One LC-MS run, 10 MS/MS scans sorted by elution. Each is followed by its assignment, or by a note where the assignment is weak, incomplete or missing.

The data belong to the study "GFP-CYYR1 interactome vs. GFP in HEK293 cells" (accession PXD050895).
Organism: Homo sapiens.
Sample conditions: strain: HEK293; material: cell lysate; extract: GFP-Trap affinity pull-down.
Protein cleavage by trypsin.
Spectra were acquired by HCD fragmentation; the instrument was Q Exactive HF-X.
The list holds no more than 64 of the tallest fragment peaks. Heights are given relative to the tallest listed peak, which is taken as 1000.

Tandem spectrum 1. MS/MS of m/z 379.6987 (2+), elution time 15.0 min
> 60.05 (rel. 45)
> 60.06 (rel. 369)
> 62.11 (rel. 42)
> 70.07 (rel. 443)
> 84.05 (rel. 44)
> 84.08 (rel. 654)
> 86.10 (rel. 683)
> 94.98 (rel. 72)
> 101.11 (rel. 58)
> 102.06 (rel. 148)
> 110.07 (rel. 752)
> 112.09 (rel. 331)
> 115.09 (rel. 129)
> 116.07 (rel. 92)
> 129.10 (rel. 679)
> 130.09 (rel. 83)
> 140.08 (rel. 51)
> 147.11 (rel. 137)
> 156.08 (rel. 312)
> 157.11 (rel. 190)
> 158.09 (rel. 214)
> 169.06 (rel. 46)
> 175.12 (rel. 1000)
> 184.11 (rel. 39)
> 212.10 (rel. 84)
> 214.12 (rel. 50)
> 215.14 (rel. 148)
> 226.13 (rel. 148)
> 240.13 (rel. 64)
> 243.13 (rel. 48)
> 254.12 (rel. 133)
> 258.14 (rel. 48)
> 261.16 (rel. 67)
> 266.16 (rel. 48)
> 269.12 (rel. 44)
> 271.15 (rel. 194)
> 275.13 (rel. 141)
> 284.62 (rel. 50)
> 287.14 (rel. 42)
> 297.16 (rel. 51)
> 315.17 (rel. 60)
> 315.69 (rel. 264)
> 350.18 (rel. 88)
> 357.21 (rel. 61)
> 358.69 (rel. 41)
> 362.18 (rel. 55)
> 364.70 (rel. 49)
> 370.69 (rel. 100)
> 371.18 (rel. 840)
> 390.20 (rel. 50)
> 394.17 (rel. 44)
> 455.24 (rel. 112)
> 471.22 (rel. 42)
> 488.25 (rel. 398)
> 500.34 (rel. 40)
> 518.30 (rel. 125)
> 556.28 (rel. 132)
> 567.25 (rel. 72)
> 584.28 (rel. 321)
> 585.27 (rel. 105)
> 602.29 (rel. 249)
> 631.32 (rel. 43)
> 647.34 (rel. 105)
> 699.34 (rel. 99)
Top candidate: RGGSPER
Confidence: 85%
Formula: C29H51N13O11
Precursor error: -0.3 ppm
Protein's organism: Homo sapiens
Peaks accounted for: 60.05 imm. S | 70.07 imm. P | 84.05 imm. E-18 | 102.06 imm. E | 112.09 imm. R-17 | 157.11 y1-18 | 158.09 y1-17 | 175.12 y1 | 254.12 b3-17 | 271.15 b3 | 287.14 y2-17 | 371.18 prec-17^2+ | 455.24 b5 | 471.22 y4-17 | 488.25 y4 | 556.28 a6 | 567.25 b6-17 | 584.28 b6 | 585.27 y6-17 | 602.29 y6

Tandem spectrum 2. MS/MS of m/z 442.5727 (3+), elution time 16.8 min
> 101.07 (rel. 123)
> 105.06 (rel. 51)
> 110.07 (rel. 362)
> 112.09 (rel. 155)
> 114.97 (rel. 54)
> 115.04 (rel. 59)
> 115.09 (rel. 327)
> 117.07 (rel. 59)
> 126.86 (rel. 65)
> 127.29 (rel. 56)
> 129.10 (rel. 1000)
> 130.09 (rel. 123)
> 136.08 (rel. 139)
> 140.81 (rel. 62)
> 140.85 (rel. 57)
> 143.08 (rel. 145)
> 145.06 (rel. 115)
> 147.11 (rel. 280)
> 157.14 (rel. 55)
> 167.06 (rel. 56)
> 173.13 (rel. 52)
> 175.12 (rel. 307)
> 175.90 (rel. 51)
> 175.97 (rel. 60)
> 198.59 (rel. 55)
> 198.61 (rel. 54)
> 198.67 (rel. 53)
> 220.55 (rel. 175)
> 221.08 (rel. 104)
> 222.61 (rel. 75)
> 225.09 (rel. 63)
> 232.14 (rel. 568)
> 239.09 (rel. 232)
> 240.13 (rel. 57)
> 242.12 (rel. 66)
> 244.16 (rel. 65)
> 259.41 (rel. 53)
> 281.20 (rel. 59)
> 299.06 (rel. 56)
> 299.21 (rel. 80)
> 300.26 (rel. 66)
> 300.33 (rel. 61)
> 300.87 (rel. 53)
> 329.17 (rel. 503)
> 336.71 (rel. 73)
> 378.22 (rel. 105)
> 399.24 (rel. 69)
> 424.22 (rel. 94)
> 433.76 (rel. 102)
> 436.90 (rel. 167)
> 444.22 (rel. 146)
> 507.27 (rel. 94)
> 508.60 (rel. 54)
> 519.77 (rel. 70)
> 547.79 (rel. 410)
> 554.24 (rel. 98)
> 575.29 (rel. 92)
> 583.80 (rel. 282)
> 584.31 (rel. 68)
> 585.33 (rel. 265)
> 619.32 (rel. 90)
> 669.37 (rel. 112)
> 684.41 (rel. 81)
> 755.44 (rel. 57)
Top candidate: AAQRLEGRPDGR
Confidence: 90%
Formula: C53H92N22O18
Precursor error: +0.2 ppm
Protein's organism: Homo sapiens
Peaks accounted for: 101.07 imm. Q | 112.09 imm. R-17 | 115.09 a2 | 143.08 b2 | 175.12 y1 | 222.61 y4^2+ | 232.14 y2 | 329.17 y6^2+ | 399.24 int RLE | 436.90 prec-17^3+ | 444.22 y4 | 519.77 y9-17^2+ | 547.79 b10^2+ | 583.80 y10-17^2+ | 619.32 y11-17^2+ | 669.37 b6

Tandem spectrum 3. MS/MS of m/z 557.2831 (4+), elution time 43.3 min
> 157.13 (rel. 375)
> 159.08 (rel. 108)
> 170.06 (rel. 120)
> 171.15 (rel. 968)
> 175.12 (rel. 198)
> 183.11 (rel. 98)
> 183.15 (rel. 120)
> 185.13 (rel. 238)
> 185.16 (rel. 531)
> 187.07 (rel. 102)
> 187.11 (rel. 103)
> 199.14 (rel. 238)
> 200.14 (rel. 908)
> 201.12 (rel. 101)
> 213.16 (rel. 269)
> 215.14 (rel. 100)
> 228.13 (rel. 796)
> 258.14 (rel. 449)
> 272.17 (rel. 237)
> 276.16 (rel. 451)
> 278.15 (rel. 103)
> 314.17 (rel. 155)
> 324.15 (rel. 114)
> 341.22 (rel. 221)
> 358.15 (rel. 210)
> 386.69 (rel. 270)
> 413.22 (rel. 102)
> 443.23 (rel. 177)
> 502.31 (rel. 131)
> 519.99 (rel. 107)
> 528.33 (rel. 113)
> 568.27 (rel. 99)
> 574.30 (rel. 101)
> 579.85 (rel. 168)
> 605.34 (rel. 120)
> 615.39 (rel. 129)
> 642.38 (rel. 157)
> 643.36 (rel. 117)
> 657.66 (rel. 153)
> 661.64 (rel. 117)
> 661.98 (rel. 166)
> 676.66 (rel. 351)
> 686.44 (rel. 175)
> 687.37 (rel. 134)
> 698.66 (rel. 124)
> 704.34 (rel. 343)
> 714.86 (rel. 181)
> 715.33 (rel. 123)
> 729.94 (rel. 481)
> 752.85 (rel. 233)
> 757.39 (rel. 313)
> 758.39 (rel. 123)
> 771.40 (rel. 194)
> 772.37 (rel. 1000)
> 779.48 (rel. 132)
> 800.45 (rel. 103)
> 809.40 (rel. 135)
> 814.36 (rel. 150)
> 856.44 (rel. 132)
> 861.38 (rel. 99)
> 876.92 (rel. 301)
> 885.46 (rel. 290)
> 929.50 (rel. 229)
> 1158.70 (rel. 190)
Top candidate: VVGPQQLHSETNERLFDEK
Confidence: 90%
Formula: C96H152N28O33
Precursor error: -2.0 ppm
Protein's organism: Homo sapiens
Peaks accounted for: 171.15 a2 | 199.14 b2 | 258.14 y2-18 | 276.16 y2 | 657.66 y16^3+ | 676.66 y17^3+ | 752.85 y12^2+ | 809.40 y13^2+

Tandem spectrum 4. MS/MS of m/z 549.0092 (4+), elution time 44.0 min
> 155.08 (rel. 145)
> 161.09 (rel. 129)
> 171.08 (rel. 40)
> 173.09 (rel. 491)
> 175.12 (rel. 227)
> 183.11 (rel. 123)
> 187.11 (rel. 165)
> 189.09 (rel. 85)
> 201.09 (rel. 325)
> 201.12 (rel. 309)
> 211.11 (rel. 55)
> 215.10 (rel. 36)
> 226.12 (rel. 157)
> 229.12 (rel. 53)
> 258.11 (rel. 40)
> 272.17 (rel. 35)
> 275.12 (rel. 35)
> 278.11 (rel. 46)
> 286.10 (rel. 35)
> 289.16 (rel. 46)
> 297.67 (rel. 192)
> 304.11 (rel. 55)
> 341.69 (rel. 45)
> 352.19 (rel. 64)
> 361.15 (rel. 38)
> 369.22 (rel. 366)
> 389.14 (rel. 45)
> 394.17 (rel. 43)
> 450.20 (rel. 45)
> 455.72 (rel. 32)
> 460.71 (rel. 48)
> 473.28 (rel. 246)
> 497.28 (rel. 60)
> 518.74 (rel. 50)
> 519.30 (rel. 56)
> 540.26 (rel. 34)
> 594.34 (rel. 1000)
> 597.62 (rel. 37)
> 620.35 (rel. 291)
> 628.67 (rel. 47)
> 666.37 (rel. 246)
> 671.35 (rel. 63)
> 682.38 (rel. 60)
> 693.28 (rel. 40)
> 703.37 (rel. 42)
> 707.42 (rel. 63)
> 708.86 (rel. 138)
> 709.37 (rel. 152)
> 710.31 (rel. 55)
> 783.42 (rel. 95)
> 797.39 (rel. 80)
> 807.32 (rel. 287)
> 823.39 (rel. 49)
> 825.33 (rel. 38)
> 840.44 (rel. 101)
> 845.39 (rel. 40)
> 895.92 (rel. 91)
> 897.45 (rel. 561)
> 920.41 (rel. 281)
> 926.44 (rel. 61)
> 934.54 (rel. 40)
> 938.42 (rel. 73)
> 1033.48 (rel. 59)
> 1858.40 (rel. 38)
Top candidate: TSDVTSTKGNEFEDYCLKR
Confidence: 90%
Formula: C92H145N25O35S
Precursor error: +1.0 ppm
Protein's organism: Homo sapiens
Peaks accounted for: 161.09 a2 | 171.08 b2-18 | 175.12 y1 | 189.09 b2 | 286.10 b3-18 | 304.11 b3 | 341.69 y5^2+ | 519.30 y4 | 597.62 y15^3+ | 682.38 y5 | 797.39 y6 | 845.39 y14^2+ | 895.92 y15^2+ | 926.44 y7
Apparently also in the isolation window: EVSEEHNLLPQPPR, charge 3, m/z 548.95; its peaks: 229.12 b2 | 272.17 y2 | 369.22 y3 | 497.28 y4 | 594.34 y5 | 707.42 y6 | 825.33 b7 | 934.54 y8 | 938.42 b8

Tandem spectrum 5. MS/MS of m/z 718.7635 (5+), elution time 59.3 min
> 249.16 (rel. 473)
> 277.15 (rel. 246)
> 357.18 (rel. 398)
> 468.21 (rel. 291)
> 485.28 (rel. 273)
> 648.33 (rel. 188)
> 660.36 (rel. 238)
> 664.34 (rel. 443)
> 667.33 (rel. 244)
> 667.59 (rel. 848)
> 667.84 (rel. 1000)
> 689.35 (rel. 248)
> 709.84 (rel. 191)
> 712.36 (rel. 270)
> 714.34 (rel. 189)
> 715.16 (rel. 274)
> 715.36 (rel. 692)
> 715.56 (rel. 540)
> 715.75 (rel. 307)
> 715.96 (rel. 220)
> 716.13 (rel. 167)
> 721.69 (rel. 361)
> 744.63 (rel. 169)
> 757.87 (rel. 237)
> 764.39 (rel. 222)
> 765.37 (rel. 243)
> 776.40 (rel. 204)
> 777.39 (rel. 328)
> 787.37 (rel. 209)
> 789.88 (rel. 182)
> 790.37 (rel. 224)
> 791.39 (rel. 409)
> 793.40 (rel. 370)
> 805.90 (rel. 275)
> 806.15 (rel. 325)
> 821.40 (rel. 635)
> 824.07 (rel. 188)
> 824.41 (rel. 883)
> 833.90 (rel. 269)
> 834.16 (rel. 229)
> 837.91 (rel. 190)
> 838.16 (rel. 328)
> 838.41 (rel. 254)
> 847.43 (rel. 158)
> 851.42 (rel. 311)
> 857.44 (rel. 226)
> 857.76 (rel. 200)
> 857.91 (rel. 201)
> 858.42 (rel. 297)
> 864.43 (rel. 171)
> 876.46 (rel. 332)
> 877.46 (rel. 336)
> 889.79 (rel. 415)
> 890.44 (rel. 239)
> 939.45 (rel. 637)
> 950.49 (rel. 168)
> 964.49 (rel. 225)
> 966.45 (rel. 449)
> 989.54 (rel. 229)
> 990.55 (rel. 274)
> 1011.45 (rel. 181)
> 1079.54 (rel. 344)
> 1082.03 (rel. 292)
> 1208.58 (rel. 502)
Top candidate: QIQDMLGLTKPAMPMQQARPAQPQEHPFASSR
Confidence: 60%
Peaks accounted for: 468.21 b4-17 | 664.34 y6 | 715.16 prec-18^5+ | 715.36 prec-17^5+ | 715.56 prec-17^5+ iso1 | 715.75 prec-17^5+ iso2 | 715.96 prec-17^5+ iso3 | 721.69 y19^3+ | 765.37 y20^3+ | 821.40 y22^3+ | 1082.03 y19^2+

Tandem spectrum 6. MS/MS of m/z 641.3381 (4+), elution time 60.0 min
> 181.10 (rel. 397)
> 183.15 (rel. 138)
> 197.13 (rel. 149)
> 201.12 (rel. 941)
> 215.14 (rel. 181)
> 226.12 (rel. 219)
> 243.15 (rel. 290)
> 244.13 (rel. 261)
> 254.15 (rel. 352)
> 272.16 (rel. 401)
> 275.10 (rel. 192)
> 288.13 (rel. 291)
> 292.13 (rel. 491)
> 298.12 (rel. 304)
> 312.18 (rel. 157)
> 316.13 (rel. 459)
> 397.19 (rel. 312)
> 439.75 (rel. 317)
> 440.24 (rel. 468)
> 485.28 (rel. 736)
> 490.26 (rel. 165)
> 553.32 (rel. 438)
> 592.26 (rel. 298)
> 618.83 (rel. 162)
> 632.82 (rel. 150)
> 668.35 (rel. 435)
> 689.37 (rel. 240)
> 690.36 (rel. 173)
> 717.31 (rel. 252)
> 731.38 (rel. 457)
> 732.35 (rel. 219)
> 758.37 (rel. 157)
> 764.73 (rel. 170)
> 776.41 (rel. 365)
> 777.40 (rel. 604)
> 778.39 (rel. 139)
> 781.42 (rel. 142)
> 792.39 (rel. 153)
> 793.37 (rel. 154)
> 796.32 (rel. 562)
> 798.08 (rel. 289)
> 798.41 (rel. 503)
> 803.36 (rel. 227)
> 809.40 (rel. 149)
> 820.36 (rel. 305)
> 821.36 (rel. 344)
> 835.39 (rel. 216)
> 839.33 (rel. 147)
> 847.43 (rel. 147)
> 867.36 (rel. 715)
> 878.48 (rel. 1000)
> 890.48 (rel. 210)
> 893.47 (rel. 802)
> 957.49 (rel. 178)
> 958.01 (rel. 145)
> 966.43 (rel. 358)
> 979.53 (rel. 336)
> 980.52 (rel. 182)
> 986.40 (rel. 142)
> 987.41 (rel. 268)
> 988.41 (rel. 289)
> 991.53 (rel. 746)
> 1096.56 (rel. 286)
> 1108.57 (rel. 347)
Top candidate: AVTVYDKPASFFKETPLDLQHR
Confidence: 99%
Formula: C118H180N30O34
Precursor error: -1.8 ppm
Protein's organism: Homo sapiens
Peaks accounted for: 254.15 b3-18 | 272.16 b3 | 312.18 y2 | 439.75 y7^2+ | 440.24 y3 | 490.26 y8^2+ | 553.32 y4 | 618.83 y10^2+ | 668.35 y5 | 731.38 y18^3+ | 798.08 y20^3+ | 798.41 y20^3+ iso1 | 878.48 y7 | 893.47 y15^2+ | 979.53 y8 | 1096.56 y18^2+ | 1108.57 y9

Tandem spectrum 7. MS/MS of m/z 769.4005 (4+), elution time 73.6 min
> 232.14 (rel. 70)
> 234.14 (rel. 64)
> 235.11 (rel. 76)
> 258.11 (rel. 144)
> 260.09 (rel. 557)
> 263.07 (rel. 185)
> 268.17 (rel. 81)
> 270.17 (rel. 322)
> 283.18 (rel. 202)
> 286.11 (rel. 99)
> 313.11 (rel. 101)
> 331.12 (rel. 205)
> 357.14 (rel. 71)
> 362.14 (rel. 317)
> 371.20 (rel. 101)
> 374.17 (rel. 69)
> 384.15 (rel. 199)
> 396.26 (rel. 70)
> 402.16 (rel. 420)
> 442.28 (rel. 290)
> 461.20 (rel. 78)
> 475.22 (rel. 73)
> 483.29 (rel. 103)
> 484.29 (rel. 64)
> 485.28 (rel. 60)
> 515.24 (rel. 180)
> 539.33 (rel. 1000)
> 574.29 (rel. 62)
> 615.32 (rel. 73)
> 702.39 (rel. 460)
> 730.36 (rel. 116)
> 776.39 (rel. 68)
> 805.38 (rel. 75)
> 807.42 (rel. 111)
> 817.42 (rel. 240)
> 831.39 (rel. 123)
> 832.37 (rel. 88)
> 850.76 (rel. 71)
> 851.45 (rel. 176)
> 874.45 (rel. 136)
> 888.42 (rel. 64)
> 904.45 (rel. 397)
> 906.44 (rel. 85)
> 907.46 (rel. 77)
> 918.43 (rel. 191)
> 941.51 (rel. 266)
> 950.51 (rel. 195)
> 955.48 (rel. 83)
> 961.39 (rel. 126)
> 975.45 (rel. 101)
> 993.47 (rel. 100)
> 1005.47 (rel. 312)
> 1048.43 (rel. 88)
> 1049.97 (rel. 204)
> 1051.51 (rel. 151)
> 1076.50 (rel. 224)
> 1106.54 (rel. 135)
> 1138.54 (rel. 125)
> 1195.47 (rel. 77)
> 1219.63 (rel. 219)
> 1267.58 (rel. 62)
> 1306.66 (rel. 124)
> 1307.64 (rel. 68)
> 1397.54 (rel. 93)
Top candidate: [-17.0265]-QDDRPPLTSLLSKPAVPTVASSTDMLHSK
Confidence: 99%
Formula: C133H220N36O45S
Precursor error: -0.8 ppm
Protein's organism: Homo sapiens
Peaks accounted for: 234.14 y2 | 268.17 int PAV | 371.20 y3 | 396.26 int KPAV | 461.20 int TDML | 484.29 y4 | 615.32 y5 | 730.36 y6 | 805.38 b7 | 831.39 y7 | 851.45 b16^2+ | 888.42 b8-18 | 906.44 b8 | 918.43 y8 | 941.51 b18-18^2+ | 950.51 b18^2+ | 975.45 b9-18 | 993.47 b9 | 1005.47 y9 | 1076.50 y10 | 1106.54 b10 | 1219.63 b11 | 1306.66 b12

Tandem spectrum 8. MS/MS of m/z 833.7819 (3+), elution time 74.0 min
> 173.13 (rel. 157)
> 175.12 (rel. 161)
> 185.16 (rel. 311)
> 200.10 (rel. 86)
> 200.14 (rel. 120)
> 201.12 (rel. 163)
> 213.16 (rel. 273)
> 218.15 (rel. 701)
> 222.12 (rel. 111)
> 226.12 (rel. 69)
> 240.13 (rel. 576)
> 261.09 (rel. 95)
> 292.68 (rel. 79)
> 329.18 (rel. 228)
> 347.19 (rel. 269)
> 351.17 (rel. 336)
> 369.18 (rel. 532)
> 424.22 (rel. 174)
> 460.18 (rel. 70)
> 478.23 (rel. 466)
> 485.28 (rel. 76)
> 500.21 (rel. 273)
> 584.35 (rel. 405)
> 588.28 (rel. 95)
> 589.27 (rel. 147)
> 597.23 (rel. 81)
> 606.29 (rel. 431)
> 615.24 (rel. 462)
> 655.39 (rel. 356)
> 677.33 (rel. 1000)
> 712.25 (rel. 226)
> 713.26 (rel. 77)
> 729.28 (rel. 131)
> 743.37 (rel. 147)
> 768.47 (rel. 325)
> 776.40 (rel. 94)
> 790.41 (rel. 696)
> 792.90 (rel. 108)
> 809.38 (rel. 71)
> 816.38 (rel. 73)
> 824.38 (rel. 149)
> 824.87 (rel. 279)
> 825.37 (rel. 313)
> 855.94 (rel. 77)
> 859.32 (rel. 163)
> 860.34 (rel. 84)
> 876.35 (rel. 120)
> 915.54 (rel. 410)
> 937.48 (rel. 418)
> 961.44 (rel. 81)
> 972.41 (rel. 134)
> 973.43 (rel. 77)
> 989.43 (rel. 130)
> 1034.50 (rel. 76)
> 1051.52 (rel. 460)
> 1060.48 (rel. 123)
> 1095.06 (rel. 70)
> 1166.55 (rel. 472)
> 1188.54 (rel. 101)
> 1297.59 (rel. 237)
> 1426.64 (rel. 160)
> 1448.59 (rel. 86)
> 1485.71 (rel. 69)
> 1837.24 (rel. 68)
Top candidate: VLVNLNHPPEEENVFLAPQLAR
Confidence: 90%
Formula: C113H179N31O33
Precursor error: -1.7 ppm
Protein's organism: Homo sapiens
Peaks accounted for: 175.12 y1 | 185.16 a2 | 213.16 b2 | 292.68 y5^2+ | 584.35 y5 | 655.39 y6 | 743.37 b13^2+ | 768.47 y7 | 792.90 b14^2+ | 915.54 y8 | 1485.71 b13

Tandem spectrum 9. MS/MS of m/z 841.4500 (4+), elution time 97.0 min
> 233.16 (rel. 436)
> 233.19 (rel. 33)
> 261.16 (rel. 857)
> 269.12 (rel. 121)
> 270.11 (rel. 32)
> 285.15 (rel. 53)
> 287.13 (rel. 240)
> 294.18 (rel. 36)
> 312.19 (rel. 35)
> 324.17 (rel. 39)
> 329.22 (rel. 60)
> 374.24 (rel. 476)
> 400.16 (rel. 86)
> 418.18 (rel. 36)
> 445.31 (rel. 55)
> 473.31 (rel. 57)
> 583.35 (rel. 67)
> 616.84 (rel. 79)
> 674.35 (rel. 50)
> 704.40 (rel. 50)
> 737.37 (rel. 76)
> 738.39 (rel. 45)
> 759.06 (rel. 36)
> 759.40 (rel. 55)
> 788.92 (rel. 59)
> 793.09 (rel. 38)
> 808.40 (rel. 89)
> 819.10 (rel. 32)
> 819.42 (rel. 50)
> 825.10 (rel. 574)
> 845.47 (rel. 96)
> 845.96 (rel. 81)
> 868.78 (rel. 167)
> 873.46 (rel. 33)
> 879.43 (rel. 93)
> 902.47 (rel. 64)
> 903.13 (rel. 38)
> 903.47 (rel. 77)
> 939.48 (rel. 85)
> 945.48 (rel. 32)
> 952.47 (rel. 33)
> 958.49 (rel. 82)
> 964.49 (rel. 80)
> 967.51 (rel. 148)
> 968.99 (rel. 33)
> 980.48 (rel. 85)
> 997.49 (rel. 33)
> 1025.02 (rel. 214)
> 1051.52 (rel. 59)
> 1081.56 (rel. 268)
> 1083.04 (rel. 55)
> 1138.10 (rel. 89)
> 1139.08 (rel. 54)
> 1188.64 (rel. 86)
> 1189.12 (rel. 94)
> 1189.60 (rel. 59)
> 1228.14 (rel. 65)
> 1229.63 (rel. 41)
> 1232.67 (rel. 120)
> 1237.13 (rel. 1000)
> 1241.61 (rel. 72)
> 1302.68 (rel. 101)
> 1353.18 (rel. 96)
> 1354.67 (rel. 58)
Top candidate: FLLVGQTMPTLLDEDLTKDGIEALSSRPFR
Confidence: 99%
Formula: C150H244N38O47S
Precursor error: +3.5 ppm
Protein's organism: Homo sapiens
Peaks accounted for: 233.16 a2 | 261.16 b2 | 269.12 int GQT-18 | 285.15 int VGQ | 287.13 int GQT | 294.18 int PTL-18 | 312.19 int PTL | 374.24 b3 | 418.18 int GQTM | 445.31 a4 | 473.31 b4 | 616.84 y11^2+ | 674.35 y12^2+ | 738.39 y13^2+ | 759.06 y20^3+ | 759.40 y20^3+ iso1 | 788.92 y14^2+ | 825.10 y22^3+ | 845.47 y15^2+ | 868.78 y23^3+ | 873.46 b8-17 | 902.47 y24^3+ | 958.49 y17-18^2+ | 967.51 y17^2+ | 1025.02 y18^2+ | 1081.56 y19^2+ | 1138.10 y20^2+ | 1188.64 y21^2+ | 1228.14 y22-18^2+ | 1232.67 y11 | 1237.13 y22^2+ | 1302.68 y23^2+ | 1353.18 y24^2+

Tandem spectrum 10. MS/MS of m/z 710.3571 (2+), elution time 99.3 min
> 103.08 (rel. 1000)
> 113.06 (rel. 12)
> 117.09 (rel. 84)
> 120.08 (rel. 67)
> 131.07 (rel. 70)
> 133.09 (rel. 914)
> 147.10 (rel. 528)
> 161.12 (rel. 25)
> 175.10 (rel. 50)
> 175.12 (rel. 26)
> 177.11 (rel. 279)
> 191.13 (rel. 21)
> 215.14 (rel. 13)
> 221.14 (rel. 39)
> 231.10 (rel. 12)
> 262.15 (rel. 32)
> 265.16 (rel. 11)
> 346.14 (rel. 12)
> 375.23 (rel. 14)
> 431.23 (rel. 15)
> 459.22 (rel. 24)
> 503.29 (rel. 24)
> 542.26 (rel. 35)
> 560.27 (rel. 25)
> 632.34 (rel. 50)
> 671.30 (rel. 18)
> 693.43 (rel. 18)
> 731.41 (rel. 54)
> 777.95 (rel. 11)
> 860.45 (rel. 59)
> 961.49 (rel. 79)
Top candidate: [-17.0265]-QSFLTEVEQLSR
Confidence: 90%
Formula: C62H98N16O22
Precursor error: -3.2 ppm
Protein's organism: Homo sapiens
Peaks accounted for: 120.08 imm. F | 175.12 y1 | 262.15 y2 | 346.14 b3 | 375.23 y3 | 431.23 a4 | 459.22 b4 | 503.29 y4 | 542.26 b5-18 | 560.27 b5 | 632.34 y5 | 671.30 b6-18 | 731.41 y6 | 860.45 y7 | 961.49 y8